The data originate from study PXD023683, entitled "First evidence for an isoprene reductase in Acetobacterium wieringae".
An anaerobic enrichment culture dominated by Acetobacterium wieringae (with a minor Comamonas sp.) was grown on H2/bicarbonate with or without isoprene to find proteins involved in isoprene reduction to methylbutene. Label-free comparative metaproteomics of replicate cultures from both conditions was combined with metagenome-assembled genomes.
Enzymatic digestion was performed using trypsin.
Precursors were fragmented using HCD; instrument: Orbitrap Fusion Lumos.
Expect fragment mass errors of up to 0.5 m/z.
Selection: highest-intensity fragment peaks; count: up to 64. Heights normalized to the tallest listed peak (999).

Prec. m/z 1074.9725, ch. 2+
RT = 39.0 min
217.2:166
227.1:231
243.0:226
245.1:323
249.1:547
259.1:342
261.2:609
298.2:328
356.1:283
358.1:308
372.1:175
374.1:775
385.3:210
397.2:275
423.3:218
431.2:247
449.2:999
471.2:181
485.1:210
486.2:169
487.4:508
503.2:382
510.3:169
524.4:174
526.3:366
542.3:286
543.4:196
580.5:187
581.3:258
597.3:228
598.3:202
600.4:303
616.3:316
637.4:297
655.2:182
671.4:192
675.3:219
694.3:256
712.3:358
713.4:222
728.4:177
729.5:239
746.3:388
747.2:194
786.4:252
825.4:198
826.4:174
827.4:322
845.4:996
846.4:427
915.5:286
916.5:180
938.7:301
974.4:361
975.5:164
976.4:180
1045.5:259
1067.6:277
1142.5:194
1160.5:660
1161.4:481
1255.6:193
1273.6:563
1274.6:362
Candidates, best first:
1) M(ox)TAEPEAVEADLLEDEEIE: firm, 99%
PTMs: oxidation on M1
Molecular formula: C89H141N19O40S
Calculated mass: 2147.9304 Da
Share of listed intensity explained: 43%
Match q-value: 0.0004
Order taken from the database: M1-T2, A3-E4, P5-E6, L13-E17, I18-E19
Explained peaks: 449.2 (b4+), 845.4 (b8+), 1160.5 (b11+), 261.2 (y2+), 1273.6 (b12+), 249.1 (b2+), 1161.4 (b11+ isotope), 846.4 (b8+ isotope), 746.3 (b7+), 1274.6 (b12+ isotope), 974.4 (b9+), 827.4 (b8-H2O+), 1045.5 (b10+), 431.2 (b4-H2O+), 675.3 (b6+), 1142.5 (b11-H2O+), 747.2 (b7+ isotope), 1255.6 (b12-H2O+), 728.4 (b7-H2O+), 372.1 (y3-H2O+), 975.5 (b9+ isotope)